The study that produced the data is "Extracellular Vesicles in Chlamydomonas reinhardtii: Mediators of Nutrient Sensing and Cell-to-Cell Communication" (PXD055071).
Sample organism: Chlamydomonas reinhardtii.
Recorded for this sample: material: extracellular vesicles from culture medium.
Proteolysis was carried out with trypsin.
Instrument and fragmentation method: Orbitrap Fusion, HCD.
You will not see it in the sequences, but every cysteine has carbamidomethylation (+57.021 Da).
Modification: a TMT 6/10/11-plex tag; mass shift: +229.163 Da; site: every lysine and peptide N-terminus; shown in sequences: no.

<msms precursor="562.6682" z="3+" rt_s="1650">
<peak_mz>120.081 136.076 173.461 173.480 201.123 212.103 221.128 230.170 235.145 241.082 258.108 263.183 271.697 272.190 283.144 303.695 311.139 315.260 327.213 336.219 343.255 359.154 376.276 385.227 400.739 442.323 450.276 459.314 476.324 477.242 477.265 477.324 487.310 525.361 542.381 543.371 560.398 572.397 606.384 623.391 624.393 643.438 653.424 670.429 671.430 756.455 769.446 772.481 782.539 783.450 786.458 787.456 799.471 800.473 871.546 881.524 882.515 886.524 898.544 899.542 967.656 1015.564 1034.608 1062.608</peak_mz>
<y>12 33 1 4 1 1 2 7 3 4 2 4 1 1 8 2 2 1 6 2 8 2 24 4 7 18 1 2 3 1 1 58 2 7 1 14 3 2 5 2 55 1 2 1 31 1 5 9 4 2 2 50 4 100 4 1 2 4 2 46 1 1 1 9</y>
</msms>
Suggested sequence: LVTQEVYFTK, 99%
Modified residues: only the fixed ones
Calculated mass: 1684.9806 Da
Precursor mass error: +1.3 ppm
Intensity explained: 89%
Protein's organism: Chlamydomonas reinhardtii
Precursor neutral mass: 1684.983 Da
Peak assignments:
m/z 800.473: b5
m/z 477.324: y2
m/z 624.393: y3
m/z 787.456: y4
m/z 899.542: b6
m/z 136.076: imm. Y
m/z 671.430: b4
m/z 376.276: y1
m/z 442.323: b2
m/z 543.371: b3
m/z 120.081: imm. F
m/z 772.481: a5
m/z 1062.608: b7
m/z 283.144: YF-CO internal
m/z 343.255: b1
m/z 525.361: b3-H2O
m/z 230.170: cleaved tag
m/z 769.446: y4-H2O
m/z 606.384: y3-H2O
m/z 886.524: y5
m/z 385.227: y4-H2O^2+
m/z 871.546: a6
m/z 258.108: QE internal
m/z 783.450: b5-NH3
m/z 311.139: YF internal
m/z 653.424: b4-H2O
m/z 303.695: y3-H2O^2+
m/z 459.314: y2-H2O
m/z 359.154: TQE internal
m/z 882.515: b6-NH3
m/z 1015.564: y6
m/z 1034.608: a7
m/z 315.260: a1
m/z 881.524: b6-H2O
m/z 201.123: VT internal
m/z 643.438: a4